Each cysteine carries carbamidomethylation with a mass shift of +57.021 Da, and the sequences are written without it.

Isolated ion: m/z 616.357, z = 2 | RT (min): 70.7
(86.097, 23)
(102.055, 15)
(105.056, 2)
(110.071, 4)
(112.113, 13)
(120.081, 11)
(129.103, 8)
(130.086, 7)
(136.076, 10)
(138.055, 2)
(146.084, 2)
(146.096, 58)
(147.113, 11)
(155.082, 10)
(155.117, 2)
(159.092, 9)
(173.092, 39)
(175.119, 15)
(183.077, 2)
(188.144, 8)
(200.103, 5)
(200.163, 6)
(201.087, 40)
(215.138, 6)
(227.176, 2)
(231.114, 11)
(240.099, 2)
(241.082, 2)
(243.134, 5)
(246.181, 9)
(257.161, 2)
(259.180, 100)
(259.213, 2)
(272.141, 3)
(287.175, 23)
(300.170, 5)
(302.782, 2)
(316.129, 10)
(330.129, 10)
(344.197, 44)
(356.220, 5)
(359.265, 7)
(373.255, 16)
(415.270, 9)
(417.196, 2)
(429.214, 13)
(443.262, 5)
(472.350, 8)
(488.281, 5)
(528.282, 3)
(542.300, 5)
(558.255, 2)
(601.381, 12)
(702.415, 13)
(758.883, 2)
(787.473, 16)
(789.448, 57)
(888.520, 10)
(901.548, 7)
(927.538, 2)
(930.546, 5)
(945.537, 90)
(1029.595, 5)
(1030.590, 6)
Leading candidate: [Delta:H(2)C(2)]-LFGVSTLDVVR (confidence 0.85) / something unlisted (confidence 0.15)
Calculated mass: 1230.6972 Da
Intensity explained: 53%
Backbone bonds with an ion: 7 of 10
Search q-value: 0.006
Source protein: Malate dehydrogenase, mitochondrial (Mdh2, Q9VEB1)
Location: 166-176
Observed mass: 1230.699 Da
Fragment assignments:
y1 175.12
y3 373.26
y4 488.28
y6 702.42
y7 789.45
y8 888.52
y9 945.54
b2 287.18
b3 344.20
b4 443.26
y2-NH3 257.16
a1 112.11
a2 259.18
a4 415.27
internal-TL 215.14
internal-STLD 417.20
immonium L/I 86.10
immonium F 120.08

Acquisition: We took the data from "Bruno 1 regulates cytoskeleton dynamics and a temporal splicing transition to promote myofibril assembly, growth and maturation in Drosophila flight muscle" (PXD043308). Species: Drosophila melanogaster. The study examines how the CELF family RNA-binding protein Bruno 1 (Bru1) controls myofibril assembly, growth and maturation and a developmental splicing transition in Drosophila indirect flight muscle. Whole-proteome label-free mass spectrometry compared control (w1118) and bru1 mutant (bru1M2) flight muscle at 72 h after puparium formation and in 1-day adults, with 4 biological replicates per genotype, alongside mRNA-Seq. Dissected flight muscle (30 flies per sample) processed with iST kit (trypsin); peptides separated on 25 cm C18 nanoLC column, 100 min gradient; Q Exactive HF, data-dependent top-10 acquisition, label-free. Sample details: material: flight muscle. For digestion, trypsin was used. The instrument in this experiment was Q Exactive HF; ions were fragmented by HCD.